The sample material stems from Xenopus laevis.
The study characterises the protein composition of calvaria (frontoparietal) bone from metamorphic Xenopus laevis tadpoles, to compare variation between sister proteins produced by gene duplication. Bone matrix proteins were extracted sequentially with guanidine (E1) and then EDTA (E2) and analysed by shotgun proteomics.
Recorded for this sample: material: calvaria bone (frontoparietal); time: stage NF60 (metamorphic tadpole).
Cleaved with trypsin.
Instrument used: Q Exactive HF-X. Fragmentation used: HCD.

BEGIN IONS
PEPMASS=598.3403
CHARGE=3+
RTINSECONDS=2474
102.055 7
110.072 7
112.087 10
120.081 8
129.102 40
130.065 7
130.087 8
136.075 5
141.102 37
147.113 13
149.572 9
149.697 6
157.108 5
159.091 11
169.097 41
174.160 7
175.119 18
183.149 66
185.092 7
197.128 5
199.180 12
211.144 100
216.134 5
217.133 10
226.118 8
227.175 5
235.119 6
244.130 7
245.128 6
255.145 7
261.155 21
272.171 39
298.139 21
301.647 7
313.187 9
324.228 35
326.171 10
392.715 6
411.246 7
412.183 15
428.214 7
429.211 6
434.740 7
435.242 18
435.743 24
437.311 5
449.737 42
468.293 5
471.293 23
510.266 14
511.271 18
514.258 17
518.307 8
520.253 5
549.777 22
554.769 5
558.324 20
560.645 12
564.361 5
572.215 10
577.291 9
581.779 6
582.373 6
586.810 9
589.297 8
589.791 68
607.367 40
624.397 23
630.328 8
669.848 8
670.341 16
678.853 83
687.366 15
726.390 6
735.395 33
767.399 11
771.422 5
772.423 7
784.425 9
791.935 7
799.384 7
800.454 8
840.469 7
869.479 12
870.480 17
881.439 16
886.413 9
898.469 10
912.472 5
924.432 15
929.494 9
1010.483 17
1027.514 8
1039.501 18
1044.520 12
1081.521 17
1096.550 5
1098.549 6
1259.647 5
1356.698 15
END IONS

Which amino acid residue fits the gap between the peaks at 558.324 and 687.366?
The residue mass of glutamate (E) is 129.043, which matches the gap of 129.042.

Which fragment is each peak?
- 211.14: b2
- 678.85: y12(2+)
- 183.15: a2
- 129.10: y1-H2O
- 324.23: b3
- 735.40: y13(2+)
- 471.29: y4
- 261.16: y2
- 558.32: y5
- 670.34: y6-NH3
- 1356.70: y12
- 687.37: y6
- 147.11: y1
- 560.65: y15(3+)
- 1044.52: y9
- 313.19: internal-PSK
- 586.81: y10(2+)
- 929.49: y8
- 630.33: y11(2+)
- 130.09: y1-NH3
- 800.45: y7
- 669.85: y12-H2O(2+)
- 840.47: y15(2+)
- 244.13: y2-NH3
- 791.94: y14(2+)
- 428.21: internal-PSKD
- 102.06: immonium E
- 726.39: y13-H2O(2+)
- 1259.65: y11
- 437.31: b4
- 912.47: y8-NH3

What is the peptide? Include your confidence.
IPLLPSKDELESPLNK
Reliability: 0.99
Not ruled out: none found